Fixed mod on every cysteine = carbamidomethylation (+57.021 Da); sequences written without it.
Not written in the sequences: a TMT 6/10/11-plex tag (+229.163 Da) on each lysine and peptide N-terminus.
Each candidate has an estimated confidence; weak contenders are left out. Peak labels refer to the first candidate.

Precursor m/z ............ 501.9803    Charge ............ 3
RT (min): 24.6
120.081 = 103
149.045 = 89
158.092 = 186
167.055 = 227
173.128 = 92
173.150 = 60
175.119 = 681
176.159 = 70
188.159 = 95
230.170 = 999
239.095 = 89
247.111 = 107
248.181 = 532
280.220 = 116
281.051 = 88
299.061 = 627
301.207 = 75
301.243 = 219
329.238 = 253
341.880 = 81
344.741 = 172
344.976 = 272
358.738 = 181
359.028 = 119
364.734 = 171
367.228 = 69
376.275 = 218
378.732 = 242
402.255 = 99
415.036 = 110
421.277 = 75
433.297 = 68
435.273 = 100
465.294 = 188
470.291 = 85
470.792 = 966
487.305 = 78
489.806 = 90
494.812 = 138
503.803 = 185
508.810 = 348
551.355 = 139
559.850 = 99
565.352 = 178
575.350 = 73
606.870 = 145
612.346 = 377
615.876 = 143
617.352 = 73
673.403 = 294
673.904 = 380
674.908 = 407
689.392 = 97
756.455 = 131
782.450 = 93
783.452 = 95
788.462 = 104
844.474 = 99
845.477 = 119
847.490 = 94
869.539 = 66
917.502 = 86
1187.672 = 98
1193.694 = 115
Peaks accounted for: 175.119 = y1 +R; 575.350 = y5; 689.392 = y6 +N; 788.462 = y7 +V; 917.502 = y8 +E; 358.738 = b2 2+ +KE; 465.294 = b4 2+ +VN; 508.810 = b5 2+ +S; 565.352 = b6 2+ +L; 615.876 = b7 2+ +T; 158.092 = y1-NH3; 606.870 = b7-H2O 2+; 230.170 = whole tag
Candidates, best first:
1) KEVNSLTVR - almost certain
Modifications: only the fixed ones
Elemental formula: C60[13C]8H120N16[15N]2O19
Monoisotopic mass: 1502.9186 Da
Precursor mass error: +0.3 ppm
Intensity explained: 28%
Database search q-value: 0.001
Observed mass: 1502.919 Da
Order taken from the database: none

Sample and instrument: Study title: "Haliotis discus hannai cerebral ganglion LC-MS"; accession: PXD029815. The specimen is from Haliotis discus hannai. Experimental condition: run type: fraction series; material: cerebral ganglion; time of day: 00:00 (group D) and 12:00 (group L) mixed in TMT set. Digestion of the proteins employed trypsin. Tandem mass spectra were obtained on LTQ FT by means of HCD fragmentation.